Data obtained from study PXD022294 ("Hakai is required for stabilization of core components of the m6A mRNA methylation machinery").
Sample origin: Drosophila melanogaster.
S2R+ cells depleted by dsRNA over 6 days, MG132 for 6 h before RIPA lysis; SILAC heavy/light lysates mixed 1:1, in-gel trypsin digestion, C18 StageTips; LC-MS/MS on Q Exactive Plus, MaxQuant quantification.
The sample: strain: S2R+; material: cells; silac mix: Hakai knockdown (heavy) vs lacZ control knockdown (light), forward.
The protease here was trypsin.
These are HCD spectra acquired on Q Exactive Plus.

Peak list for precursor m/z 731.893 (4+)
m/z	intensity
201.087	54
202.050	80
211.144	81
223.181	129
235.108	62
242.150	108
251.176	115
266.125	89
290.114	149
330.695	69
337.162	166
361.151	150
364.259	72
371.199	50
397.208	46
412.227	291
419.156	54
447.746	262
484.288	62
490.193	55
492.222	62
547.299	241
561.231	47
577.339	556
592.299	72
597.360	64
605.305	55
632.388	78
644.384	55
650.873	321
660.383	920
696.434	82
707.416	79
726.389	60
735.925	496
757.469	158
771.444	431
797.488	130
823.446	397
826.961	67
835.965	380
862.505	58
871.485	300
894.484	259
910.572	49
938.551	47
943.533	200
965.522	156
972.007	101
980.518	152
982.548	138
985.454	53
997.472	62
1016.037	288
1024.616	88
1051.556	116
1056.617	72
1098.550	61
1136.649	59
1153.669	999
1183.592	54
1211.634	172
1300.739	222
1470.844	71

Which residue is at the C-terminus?
Residue: lysine (K).

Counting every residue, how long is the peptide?
27 residues.

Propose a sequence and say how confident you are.
GHAAPILYAAW[Dioxidation]AEAGLFPIADLNNLRK
How sure: 90%

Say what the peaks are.
1153.669 y10; 660.383 b7; 577.339 y10 2+; 735.925 y13 2+; 771.444 y14 2+; 823.446 b8; 835.965 y15 2+; 650.873 y11 2+; 871.485 y16 2+; 412.227 b8 2+; 1016.037 y18 2+; 447.746 b9 2+; 894.484 b9; 547.299 b6; 1300.739 y11; 943.533 y8; 337.162 b4; 757.469 y6; 965.522 b10; 980.518 y17 2+; 361.151 int AAW[Dioxidation]; 290.114 int AW[Dioxidation]; 1051.556 y19 2+; 242.150 int AGL; 972.007 y17-NH3 2+; 266.125 b3; 211.144 int PI; 707.416 y12 2+; 632.388 a7; 592.299 b11 2+; 1056.617 y9; 1470.844 y13; 330.695 b7 2+; 826.961 y15-H2O 2+; 235.108 int YA; 1136.649 y10-NH3; 644.384 y5; 490.193 int AW[Dioxidation]AE; 201.087 int AE; 1183.592 b11; 419.156 int W[Dioxidation]AE; 397.208 int PIAD

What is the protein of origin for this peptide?
transketolase (Tkt, Q9VHN7), residues 75 to 101.

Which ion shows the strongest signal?
m/z 1153.669 represents y10, namely the last 10 residues (PIADLNNLRK), charge 1+.

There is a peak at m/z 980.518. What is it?
The ion at m/z 980.518 is y17 2+, corresponding to the last 17 residues (WAEAGLFPIADLNNLRK), charge 2+.

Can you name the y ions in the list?
y5, y6, y8, y9, y10, y11, y12, y13, y14, y15, y16, y17, y18 and y19.